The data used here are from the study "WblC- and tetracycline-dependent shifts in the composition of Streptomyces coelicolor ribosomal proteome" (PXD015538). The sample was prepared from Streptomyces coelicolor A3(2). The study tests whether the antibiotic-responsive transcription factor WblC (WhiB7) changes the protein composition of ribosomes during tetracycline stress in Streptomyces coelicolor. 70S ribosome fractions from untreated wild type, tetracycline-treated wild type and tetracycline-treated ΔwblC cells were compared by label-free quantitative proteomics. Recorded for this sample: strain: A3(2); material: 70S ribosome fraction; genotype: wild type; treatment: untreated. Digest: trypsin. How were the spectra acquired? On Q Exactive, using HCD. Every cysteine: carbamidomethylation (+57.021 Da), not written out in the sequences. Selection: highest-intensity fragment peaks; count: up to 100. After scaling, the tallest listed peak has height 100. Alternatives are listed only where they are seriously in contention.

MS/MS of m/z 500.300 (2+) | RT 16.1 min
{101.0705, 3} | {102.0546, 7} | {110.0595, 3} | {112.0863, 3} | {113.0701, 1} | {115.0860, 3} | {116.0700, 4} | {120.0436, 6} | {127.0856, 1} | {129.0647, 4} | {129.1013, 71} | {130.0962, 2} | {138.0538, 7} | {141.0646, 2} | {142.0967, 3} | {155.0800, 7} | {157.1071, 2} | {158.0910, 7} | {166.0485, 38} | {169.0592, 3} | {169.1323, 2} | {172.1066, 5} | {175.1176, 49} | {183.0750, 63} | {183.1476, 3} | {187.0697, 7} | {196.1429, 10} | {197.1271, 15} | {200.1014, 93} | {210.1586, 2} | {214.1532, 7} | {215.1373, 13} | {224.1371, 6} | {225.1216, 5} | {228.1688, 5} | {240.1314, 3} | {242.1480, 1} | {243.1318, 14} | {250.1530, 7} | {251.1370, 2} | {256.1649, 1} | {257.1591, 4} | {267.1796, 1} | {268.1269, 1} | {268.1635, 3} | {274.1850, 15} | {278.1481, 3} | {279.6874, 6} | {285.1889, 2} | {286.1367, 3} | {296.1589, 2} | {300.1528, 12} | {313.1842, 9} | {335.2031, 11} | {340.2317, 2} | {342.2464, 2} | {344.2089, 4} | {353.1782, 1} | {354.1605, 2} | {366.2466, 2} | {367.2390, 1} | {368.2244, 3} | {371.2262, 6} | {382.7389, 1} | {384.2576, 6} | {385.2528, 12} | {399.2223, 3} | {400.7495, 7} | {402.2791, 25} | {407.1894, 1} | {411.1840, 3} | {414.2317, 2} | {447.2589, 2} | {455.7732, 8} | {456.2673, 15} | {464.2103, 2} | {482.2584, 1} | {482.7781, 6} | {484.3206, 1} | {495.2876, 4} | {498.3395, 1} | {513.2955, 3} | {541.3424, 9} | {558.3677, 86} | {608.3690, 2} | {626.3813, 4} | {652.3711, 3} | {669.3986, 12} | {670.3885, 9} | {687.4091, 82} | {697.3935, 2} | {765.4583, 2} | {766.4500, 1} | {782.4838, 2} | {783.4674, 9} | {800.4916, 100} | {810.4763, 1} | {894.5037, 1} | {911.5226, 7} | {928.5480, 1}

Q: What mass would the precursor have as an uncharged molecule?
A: From (m/z − 1.00728) × 2 we get 998.585 Da.

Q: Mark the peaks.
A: {"101.0705": "Q immonium", "102.0546": "E immonium", "112.0863": "R-17 immonium", "157.1071": "y1-18", "158.0910": "y1-17", "169.0592": "int EG-18", "172.1066": "a2", "175.1176": "y1", "183.0750": "b2-17", "187.0697": "int EG", "200.1014": "b2", "214.1532": "int QL-28", "215.1373": "int LE-28", "225.1216": "int LE-18", "228.1688": "int VK", "242.1480": "int QL", "243.1318": "int LE", "257.1591": "y2-17", "268.1269": "int EGV-18", "274.1850": "y2", "279.6874": "y5^2", "285.1889": "a3", "286.1367": "int EGV", "296.1589": "b3-17", "300.1528": "int LEG", "313.1842": "b3", "335.2031": "y6-18^2", "344.2089": "y6^2", "384.2576": "int GVKV", "385.2528": "y3-17", "399.2223": "int LEGV", "400.7495": "y7^2", "402.2791": "y3", "414.2317": "int EGVK", "455.7732": "y8-18^2", "456.2673": "y8-17^2", "484.3206": "y4-17", "541.3424": "y5-17", "558.3677": "y5", "669.3986": "y6-18", "670.3885": "y6-17", "687.4091": "y6", "782.4838": "y7-18", "783.4674": "y7-17", "800.4916": "y7", "911.5226": "y8-17", "928.5480": "y8"}

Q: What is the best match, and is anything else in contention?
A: {"AQLEGVKVR": "99%"}

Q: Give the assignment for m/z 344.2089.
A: The identity of the m/z 344.2089 peak is y6^2: the last 6 residues (EGVKVR), charge 2+.

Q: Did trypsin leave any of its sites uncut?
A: No cut occurred after K7, so the count is 1.

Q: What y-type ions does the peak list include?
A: y1, y2, y3, y5, y6, y7 and y8.